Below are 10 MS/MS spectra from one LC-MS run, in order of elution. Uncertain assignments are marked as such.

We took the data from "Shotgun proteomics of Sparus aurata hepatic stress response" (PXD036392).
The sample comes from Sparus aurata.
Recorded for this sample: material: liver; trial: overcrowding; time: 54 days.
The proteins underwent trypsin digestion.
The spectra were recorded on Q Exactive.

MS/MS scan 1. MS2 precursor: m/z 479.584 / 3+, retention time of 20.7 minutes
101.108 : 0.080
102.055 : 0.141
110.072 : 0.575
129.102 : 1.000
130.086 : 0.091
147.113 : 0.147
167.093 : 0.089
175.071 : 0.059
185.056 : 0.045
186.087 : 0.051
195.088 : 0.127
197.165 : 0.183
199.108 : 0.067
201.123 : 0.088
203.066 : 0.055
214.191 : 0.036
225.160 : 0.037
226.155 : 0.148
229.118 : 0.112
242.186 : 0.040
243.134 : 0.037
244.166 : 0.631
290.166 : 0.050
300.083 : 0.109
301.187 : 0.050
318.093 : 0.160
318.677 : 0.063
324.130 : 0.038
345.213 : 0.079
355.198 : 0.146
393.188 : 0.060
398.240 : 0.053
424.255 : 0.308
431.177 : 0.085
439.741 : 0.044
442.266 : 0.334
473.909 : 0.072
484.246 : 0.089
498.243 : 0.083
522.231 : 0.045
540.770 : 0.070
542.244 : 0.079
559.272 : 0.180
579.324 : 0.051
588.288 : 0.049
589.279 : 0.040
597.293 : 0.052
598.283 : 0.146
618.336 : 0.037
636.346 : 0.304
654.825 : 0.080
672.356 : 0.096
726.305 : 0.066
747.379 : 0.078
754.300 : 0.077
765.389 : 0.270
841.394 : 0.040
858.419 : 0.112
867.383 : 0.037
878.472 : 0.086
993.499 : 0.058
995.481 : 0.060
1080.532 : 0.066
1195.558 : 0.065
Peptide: KIDSDLEGHPTPK
Conf.: 0.99
Other contenders: n/a
Formula: C62H101N17O22 | Share of listed intensity explained: 90% | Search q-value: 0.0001
Assignments: 101.108 = a1, 102.055 = E immonium, 110.072 = H immonium, 129.102 = y1-H2O, 130.086 = y1-NH3, 147.113 = y1, 167.093 = int GH-CO, 175.071 = int DS-CO, 185.056 = int DS-H2O, 195.088 = int GH, 199.108 = int PT, 201.123 = int ID-CO, 203.066 = int DS, 214.191 = a2, 225.160 = b2-NH3, 226.155 = y2-H2O, 229.118 = int ID, 242.186 = b2, 243.134 = int LE, 244.166 = y2, 290.166 = y5 2+, 300.083 = int DSD-H2O, 318.093 = int DSD, 318.677 = y6 2+, 324.130 = int EGH, 345.213 = y3, 393.188 = int GHPT, 424.255 = y4-H2O, 431.177 = int IDSD, 439.741 = y8 2+, 442.266 = y4, 473.909 = prec-NH3 3+, 498.243 = b9 2+, 540.770 = y10 2+, 542.244 = b5-NH3, 559.272 = b5, 579.324 = y5, 588.288 = b11-H2O 2+, 589.279 = y11-H2O 2+, 597.293 = b11 2+, 598.283 = y11 2+, 618.336 = y6-H2O, 636.346 = y6, 654.825 = y12 2+, 672.356 = b6, 747.379 = y7-H2O, 765.389 = y7, 841.394 = b8-NH3, 858.419 = b8, 878.472 = y8, 993.499 = y9, 995.481 = b9, 1080.532 = y10, 1195.558 = y11

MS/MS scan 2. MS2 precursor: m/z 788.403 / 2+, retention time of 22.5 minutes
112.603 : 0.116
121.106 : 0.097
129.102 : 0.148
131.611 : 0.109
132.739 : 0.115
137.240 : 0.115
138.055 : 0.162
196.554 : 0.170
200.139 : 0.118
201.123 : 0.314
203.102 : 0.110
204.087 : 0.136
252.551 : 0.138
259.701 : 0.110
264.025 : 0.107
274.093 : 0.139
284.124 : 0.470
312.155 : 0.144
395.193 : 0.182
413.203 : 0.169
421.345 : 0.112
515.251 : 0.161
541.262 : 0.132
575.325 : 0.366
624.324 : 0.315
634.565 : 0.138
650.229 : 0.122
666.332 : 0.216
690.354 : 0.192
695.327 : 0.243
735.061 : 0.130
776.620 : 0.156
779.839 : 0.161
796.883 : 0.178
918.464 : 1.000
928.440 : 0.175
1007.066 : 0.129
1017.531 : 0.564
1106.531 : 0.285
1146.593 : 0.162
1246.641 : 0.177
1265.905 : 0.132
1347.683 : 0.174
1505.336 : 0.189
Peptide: EVTTQVEVDSQGRK
Conf.: 0.90
Other contenders: n/a
Formula: C64H110N20O26 | Share of listed intensity explained: 39% | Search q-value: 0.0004
Assignments: 129.102 = y1-H2O, 201.123 = a2, 312.155 = b3-H2O, 413.203 = b4-H2O, 541.262 = b5-H2O, 575.325 = y5, 690.354 = y6, 918.464 = y8, 1017.531 = y9, 1246.641 = y11, 1347.683 = y12

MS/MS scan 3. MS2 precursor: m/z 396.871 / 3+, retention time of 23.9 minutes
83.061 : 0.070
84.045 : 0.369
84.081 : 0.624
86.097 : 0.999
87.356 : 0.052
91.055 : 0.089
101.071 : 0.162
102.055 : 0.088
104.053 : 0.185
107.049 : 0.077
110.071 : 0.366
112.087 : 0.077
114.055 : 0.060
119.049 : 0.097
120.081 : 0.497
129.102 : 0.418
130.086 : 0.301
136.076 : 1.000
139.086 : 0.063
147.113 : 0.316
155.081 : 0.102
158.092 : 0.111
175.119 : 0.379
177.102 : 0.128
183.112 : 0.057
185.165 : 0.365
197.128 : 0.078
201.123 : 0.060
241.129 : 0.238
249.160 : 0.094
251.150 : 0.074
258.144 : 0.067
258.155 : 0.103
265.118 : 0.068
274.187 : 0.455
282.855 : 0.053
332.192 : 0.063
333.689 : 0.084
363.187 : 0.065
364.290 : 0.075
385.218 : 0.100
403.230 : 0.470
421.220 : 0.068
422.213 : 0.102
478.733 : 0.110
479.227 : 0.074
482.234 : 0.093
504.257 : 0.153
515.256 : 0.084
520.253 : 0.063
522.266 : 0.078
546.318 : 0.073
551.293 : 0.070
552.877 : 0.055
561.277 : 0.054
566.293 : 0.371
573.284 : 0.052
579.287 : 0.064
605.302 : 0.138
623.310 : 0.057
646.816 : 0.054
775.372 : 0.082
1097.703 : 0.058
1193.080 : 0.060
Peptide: TRYTTYEVR
Conf.: 0.99
Other contenders: n/a
Formula: C52H81N15O17 | Share of listed intensity explained: 39% | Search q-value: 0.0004
Assignments: 84.045 = E-H2O immonium, 102.055 = E immonium, 112.087 = R-NH3 immonium, 136.076 = Y immonium, 158.092 = y1-NH3, 175.119 = y1, 241.129 = b2-NH3, 258.155 = b2, 274.187 = y2, 363.187 = y8 3+, 385.218 = y3-H2O, 403.230 = y3, 421.220 = b3, 504.257 = b4-H2O, 522.266 = b4, 566.293 = y4, 605.302 = b5-H2O, 623.310 = b5

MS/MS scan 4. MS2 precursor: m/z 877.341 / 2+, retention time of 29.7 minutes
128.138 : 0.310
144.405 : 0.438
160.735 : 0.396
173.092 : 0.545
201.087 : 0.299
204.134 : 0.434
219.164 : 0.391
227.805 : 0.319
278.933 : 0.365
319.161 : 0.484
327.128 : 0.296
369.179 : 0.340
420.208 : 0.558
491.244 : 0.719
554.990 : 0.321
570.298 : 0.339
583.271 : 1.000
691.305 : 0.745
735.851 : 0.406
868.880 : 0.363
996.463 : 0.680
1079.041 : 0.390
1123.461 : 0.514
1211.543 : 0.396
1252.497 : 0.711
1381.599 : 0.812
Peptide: AEDGEEDDC(cam)ELSAGEK
Conf.: 0.90
Other contenders: n/a
Formula: C67H104N18O35S | Share of listed intensity explained: 22% | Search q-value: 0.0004
Assignments: 173.092 = a2, 201.087 = b2, 491.244 = y5, 1123.461 = y10, 1252.497 = y11

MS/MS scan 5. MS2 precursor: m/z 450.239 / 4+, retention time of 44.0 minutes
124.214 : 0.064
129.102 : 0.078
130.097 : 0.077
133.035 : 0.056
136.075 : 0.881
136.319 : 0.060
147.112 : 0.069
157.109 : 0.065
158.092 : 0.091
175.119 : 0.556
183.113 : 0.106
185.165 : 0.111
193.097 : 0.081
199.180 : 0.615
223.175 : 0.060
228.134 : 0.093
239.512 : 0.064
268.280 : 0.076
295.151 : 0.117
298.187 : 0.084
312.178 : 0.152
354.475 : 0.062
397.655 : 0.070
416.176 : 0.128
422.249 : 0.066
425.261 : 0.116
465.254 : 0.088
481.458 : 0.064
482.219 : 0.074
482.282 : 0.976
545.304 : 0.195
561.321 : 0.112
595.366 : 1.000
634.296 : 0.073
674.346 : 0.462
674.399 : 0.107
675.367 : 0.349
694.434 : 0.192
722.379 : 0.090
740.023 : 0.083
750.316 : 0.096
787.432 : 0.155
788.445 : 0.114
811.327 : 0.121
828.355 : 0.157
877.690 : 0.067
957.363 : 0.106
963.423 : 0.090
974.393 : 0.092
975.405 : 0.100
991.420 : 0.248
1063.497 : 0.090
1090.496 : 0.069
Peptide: INQDRQEGYVLGLHR
Conf.: 0.99
Other contenders: n/a
Formula: C77H124N26O24 | Share of listed intensity explained: 47% | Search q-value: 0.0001
Assignments: 136.075 = Y immonium, 157.109 = y1-H2O, 158.092 = y1-NH3, 175.119 = y1, 228.134 = b2, 295.151 = y2-NH3, 298.187 = y5 2+, 312.178 = y2, 425.261 = y3, 465.254 = y4-NH3, 482.282 = y4, 595.366 = y5, 694.434 = y6

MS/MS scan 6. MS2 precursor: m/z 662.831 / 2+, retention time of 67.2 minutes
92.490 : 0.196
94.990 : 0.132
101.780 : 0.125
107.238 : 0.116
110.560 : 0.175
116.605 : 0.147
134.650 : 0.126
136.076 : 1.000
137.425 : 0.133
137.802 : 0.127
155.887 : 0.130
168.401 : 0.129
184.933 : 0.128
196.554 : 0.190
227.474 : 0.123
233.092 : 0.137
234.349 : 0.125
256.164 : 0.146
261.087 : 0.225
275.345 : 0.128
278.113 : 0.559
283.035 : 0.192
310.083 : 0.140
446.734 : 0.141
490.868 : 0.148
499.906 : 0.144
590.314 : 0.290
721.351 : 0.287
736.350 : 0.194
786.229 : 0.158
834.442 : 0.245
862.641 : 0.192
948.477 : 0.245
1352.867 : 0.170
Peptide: YNVNLMTNEVK
Conf.: 0.99
Other contenders: n/a
Formula: C57H93N15O19S | Share of listed intensity explained: 42% | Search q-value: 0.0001
Assignments: 136.076 = Y immonium, 261.087 = b2-NH3, 278.113 = b2, 590.314 = y5, 721.351 = y6, 834.442 = y7, 948.477 = y8

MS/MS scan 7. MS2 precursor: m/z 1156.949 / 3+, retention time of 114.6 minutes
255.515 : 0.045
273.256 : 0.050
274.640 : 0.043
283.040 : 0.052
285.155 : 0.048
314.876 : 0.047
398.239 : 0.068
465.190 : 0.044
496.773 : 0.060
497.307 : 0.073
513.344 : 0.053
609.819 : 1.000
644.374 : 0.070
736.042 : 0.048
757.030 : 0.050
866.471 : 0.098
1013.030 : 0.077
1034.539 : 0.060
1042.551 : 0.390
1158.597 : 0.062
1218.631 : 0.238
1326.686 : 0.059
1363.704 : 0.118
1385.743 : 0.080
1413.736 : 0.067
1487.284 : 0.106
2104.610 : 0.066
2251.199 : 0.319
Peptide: LVGQVFVGGSVINDGPVRVLEDPENQPQPRPR
Conf.: 0.60
Other contenders: n/a
Assignments: 285.155 = int VGQ, 398.239 = b4, 496.773 = y8 2+, 497.307 = b5, 609.819 = y10 2+, 644.374 = b6, 1042.551 = y18 2+, 1218.631 = y10, 1326.686 = y24-NH3 2+, 1363.704 = y25 2+, 1385.743 = b14, 2251.199 = b22

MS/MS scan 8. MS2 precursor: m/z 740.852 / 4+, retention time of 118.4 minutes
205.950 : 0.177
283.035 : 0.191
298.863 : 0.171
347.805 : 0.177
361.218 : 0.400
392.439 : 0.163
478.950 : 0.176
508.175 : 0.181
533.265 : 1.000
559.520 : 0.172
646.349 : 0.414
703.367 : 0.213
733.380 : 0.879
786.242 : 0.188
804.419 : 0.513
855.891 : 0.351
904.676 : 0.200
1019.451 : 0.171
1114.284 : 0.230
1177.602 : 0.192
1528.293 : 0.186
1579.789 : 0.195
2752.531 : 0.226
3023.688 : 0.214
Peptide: ASEEAFSEHMDHIILFNNAASLGDVSR
Conf.: 0.60
Other contenders: n/a
Assignments: 361.218 = y3, 533.265 = y5, 646.349 = y6, 733.380 = y7, 804.419 = y8, 855.891 = b15 2+

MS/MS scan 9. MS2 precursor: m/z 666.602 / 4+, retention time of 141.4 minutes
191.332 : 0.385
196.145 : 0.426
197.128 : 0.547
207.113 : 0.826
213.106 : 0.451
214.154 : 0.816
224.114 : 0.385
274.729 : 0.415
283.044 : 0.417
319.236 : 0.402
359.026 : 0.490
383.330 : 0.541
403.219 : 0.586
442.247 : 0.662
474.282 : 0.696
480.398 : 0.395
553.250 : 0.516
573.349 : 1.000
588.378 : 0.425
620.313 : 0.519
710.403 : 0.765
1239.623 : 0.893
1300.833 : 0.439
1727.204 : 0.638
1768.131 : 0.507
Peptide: QLFSPLHALNFGVGGDATQHVLWR
Conf.: 0.60
Other contenders: n/a
Assignments: 214.154 = a2, 403.219 = b7-H2O 2+, 474.282 = y3, 573.349 = y4, 620.313 = y11 2+, 710.403 = y5, 1239.623 = y11

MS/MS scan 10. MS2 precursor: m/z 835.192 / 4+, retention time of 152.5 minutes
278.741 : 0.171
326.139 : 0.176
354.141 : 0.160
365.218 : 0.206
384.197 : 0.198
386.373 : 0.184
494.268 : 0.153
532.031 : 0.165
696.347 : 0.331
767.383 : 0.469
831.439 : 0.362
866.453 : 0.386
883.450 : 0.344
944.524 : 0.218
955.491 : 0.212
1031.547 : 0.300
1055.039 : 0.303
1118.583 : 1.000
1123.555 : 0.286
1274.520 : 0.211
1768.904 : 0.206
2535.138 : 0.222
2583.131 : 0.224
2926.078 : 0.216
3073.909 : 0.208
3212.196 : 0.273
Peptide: HGSVIMAAVGEAIGKIDDLTGALSSLSELHAFK
Conf.: 0.90
Other contenders: n/a
Formula: C147H241N39O47S | Share of listed intensity explained: 54% | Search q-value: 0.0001
Assignments: 365.218 = y3, 384.197 = b8 2+, 494.268 = b5, 696.347 = b7, 767.383 = b8, 831.439 = y7, 866.453 = b9, 944.524 = y8, 1031.547 = y9, 1118.583 = y10, 1123.555 = b12